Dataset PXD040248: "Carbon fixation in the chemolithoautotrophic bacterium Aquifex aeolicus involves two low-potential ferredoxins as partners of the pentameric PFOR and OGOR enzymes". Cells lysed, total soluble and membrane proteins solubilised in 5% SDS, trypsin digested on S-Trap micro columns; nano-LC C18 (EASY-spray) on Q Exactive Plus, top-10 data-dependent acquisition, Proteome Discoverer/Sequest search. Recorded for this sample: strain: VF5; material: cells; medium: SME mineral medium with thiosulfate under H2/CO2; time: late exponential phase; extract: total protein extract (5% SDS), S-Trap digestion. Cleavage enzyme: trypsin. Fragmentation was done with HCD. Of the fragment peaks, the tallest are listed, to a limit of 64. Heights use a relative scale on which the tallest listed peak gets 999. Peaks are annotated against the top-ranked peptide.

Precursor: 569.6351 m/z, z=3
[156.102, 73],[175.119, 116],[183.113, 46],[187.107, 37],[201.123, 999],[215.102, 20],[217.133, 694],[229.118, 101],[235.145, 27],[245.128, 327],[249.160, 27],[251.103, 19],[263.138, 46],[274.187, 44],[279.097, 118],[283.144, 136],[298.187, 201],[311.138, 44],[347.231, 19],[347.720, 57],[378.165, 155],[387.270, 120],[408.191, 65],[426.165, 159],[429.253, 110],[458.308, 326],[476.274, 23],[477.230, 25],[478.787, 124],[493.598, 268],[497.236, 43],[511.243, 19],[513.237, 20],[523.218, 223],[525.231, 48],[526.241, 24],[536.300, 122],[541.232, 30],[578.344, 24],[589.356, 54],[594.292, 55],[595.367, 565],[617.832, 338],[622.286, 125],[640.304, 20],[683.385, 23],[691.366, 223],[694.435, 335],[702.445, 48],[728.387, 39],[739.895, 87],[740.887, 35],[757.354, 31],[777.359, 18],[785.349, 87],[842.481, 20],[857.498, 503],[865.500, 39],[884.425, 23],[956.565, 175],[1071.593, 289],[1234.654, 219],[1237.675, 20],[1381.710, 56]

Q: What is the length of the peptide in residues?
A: Residue count: 14.

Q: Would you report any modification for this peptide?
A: Nope.

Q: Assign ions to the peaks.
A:
- 175.119: y1 +R
- 274.187: y2 +V
- 387.270: y3 +L
- 458.308: y4 +A
- 595.367: y5 +H
- 298.187: y5++
- 694.435: y6 +V
- 347.720: y6++
- 857.498: y7 +Y
- 429.253: y7++
- 956.565: y8 +V
- 478.787: y8++
- 1071.593: y9 +D
- 536.300: y9++
- 1234.654: y10 +Y
- 617.832: y10++
- 691.366: y11++ +F
- 739.895: y12++ +P
- 493.598: y12+++
- 229.118: b2 +DI
- 578.344: y5-NH3
- 201.123: a2
- 187.107: internal DV-CO
- 215.102: internal DV
- 217.133: internal PF-CO
- 235.145: internal VY-CO
- 245.128: internal PF
- 251.103: internal YD-CO
- 263.138: internal VY
- 279.097: internal YD
- 283.144: internal FY-CO
- 311.138: internal FY
- 378.165: internal YDV
- 408.191: internal PFY
- 426.165: internal FYD
- 477.230: internal DVYV
- 523.218: internal PFYD
- 525.231: internal FYDV
- 541.232: internal YDVY
- 622.286: internal PFYDV
- 785.349: internal PFYDVY

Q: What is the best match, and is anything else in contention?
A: DIPFYDVYVHALVR (confidence 99%)